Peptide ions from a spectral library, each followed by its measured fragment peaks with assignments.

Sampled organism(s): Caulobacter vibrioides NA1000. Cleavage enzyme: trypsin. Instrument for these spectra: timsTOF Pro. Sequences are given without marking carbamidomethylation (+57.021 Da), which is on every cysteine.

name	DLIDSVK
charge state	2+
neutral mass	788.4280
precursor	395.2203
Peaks
• mz[200.098]=51
• mz[228.133]=44
• mz[230.118]=77
• mz[246.179]=73 (y2)
• mz[270.180]=57
• mz[280.164]=46
• mz[284.128]=58
• mz[296.188]=97
• mz[296.196]=40
• mz[298.140]=311
• mz[304.174]=46
• mz[307.142]=48
• mz[316.147]=378
• mz[333.215]=431 (y3)
• mz[342.128]=43
• mz[342.438]=40
• mz[349.715]=47
• mz[351.197]=61
• mz[352.181]=76
• mz[369.215]=116
• mz[380.212]=49
• mz[385.252]=154
• mz[388.235]=60
• mz[397.200]=80
• mz[417.628]=59
• mz[430.235]=71 (y4-H2O)
• mz[431.210]=60 (y4-NH3)
• mz[432.671]=39
• mz[448.241]=884 (y4)
• mz[458.226]=61
• mz[469.282]=39
• mz[488.123]=42
• mz[529.313]=162
• mz[543.315]=118 (y5-H2O)
• mz[561.322]=1000 (y5)
• mz[561.343]=121
• mz[574.325]=40
• mz[603.302]=109
• mz[674.416]=90 (y6)
• mz[745.373]=96
END
Certainty: secure

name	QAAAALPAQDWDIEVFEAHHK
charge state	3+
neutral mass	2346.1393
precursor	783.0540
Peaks
• mz[284.174]=49 (y2)
• mz[297.145]=50
• mz[297.156]=97 (PAQ internal)
• mz[325.151]=181 (b4-NH3)
• mz[327.204]=74 (AAAL internal)
• mz[342.180]=53 (b4)
• mz[384.223]=41
• mz[395.201]=84 (b5-H2O)
• mz[396.188]=317 (b5-NH3)
• mz[412.181]=144 (PAQD internal)
• mz[413.215]=77 (b5)
• mz[421.227]=61 (y3)
• mz[492.267]=126 (y4)
• mz[508.289]=119 (b6-H2O)
• mz[526.298]=67 (b6)
• mz[598.266]=56 (PAQDW internal)
• mz[621.312]=89 (y5)
• mz[713.292]=127 (PAQDWD internal)
• mz[768.377]=200 (y6)
• mz[777.383]=130 (prec-NH3+++)
• mz[867.444]=147 (y7)
• mz[955.410]=37
• mz[996.489]=149 (y8)
• mz[1109.558]=47
• mz[1109.578]=58 (y9)
• mz[1224.607]=53 (y10)
• mz[1410.682]=51 (y11)
• mz[1653.767]=58 (y13)
• mz[1724.808]=59 (y14)
• mz[1743.916]=43
• mz[1803.845]=86 (y15-H2O)
• mz[1821.859]=1000 (y15)
• mz[1821.865]=51
• mz[1934.947]=278 (y16)
• mz[1956.024]=41
• mz[2005.982]=158 (y17)
• mz[2077.010]=132 (y18)
• mz[2148.059]=199 (y19)
• mz[2329.141]=280
• mz[2332.121]=41
END
Certainty: secure

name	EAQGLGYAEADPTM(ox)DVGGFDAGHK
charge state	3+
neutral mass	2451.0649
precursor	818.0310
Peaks
• mz[311.133]=179 (b3-H2O)
• mz[329.142]=151 (b3)
• mz[341.196]=86 (y3)
• mz[368.156]=306 (b4-H2O)
• mz[386.165]=111 (b4)
• mz[387.145]=107
• mz[412.231]=191 (y4)
• mz[427.218]=88
• mz[453.244]=87
• mz[454.228]=121
• mz[471.257]=110 (a5)
• mz[481.242]=235 (b5-H2O)
• mz[499.251]=324 (b5)
• mz[538.260]=344 (b6-H2O)
• mz[560.245]=83
• mz[607.239]=131
• mz[691.339]=81 (a7)
• mz[719.332]=126 (b7)
• mz[731.824]=94 (y14++)
• mz[772.362]=107 (b8-H2O)
• mz[788.373]=592 (y8)
• mz[887.441]=141 (y9)
• mz[1002.458]=143 (y10)
• mz[1149.497]=96 (y11)
• mz[1236.522]=80
• mz[1347.605]=746 (y13)
• mz[1348.589]=141
• mz[1462.627]=151 (y14)
• mz[1635.769]=228
• mz[1644.690]=86 (y16-H2O)
• mz[1663.737]=87
• mz[1733.746]=433 (y17)
• mz[1889.826]=152 (y19-CH4SO)
• mz[1896.813]=155 (y18)
• mz[1935.828]=105 (y19-H2O)
• mz[1953.837]=1000 (y19)
• mz[2065.911]=225
• mz[2123.944]=704 (y21)
• mz[2192.036]=125
• mz[2252.015]=187 (y22)
END
Certainty: secure

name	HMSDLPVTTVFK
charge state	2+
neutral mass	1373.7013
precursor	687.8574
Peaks
• mz[269.106]=70 (b2)
• mz[294.178]=79 (y2)
• mz[341.155]=44 (b6++)
• mz[356.138]=15 (b3)
• mz[381.216]=15
• mz[390.688]=16 (b7++)
• mz[393.251]=29 (y3)
• mz[441.216]=15 (b8++)
• mz[471.168]=38 (b4)
• mz[473.170]=15
• mz[480.279]=14
• mz[494.303]=31 (y4)
• mz[498.300]=13
• mz[532.762]=16
• mz[538.239]=18
• mz[556.257]=29 (a5)
• mz[558.260]=27
• mz[583.794]=13
• mz[584.250]=175 (b5)
• mz[586.272]=25
• mz[588.351]=14
• mz[595.343]=56 (y5)
• mz[681.313]=14 (b6)
• mz[726.434]=23
• mz[780.369]=37 (b7)
• mz[791.468]=104 (y7)
• mz[863.402]=23 (b8-H2O)
• mz[881.407]=23 (b8)
• mz[904.553]=39 (y8)
• mz[946.442]=50
• mz[964.457]=138 (b9-H2O)
• mz[984.474]=21
• mz[1019.582]=30 (y9)
• mz[1063.532]=53 (b10-H2O)
• mz[1063.536]=20
• mz[1081.534]=34 (b10)
• mz[1106.611]=175 (y10)
• mz[1237.650]=95 (y11)
• mz[1356.692]=69
• mz[1374.711]=1000 (prec)
END
Certainty: secure